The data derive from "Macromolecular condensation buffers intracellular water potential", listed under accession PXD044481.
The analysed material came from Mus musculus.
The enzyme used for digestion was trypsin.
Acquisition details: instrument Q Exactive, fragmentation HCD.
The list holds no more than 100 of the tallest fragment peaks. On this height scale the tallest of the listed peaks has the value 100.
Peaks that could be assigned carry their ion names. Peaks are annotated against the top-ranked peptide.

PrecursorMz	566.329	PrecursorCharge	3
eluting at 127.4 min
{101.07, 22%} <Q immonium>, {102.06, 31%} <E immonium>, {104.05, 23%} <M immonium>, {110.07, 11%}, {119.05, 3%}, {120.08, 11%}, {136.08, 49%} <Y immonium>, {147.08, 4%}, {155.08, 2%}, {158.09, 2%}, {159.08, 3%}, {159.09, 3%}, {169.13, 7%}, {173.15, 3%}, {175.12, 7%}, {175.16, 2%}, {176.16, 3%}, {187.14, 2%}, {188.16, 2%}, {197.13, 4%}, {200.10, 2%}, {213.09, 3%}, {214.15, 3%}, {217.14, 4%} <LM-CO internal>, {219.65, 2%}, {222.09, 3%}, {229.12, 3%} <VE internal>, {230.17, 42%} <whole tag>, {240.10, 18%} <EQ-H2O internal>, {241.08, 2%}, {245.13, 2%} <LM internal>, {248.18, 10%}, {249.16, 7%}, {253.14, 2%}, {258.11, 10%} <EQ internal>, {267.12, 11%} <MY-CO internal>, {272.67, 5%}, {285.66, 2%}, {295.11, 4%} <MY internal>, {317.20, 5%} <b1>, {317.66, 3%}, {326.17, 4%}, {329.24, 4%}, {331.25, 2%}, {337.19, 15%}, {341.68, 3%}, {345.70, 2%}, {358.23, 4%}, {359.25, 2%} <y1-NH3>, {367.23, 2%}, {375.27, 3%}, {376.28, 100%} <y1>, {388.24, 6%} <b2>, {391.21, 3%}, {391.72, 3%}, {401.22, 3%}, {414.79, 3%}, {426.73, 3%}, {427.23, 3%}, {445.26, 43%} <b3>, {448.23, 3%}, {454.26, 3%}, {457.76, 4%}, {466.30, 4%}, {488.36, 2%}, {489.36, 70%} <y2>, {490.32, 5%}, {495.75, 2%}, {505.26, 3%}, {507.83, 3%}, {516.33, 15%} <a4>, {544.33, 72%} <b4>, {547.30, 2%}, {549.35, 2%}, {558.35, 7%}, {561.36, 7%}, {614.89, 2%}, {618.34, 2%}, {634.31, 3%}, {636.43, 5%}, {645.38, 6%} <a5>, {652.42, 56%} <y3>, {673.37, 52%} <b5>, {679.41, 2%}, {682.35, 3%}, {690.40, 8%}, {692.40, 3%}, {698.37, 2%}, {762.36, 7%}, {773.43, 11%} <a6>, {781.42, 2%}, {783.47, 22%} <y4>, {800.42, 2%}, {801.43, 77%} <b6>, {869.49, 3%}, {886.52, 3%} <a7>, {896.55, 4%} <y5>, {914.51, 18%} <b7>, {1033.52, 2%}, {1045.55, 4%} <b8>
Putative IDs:
1) [+229.1629]-SAGVEQLMYIK[+229.1629] (secure)
Modifications: a TMT 6/10/11-plex tag on the N-terminus and a TMT 6/10/11-plex tag on K11
Molecular formula: C71[13C]8H131N15[15N]2O21S
Calculated monoisotopic mass: 1695.9635 Da
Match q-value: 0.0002
Protein match: Protein FAM50A (Fam50a, Q9WV03)
Protein positions: 243-253
Protein's organism: Mus musculus
Neutral mass: 1695.965 Da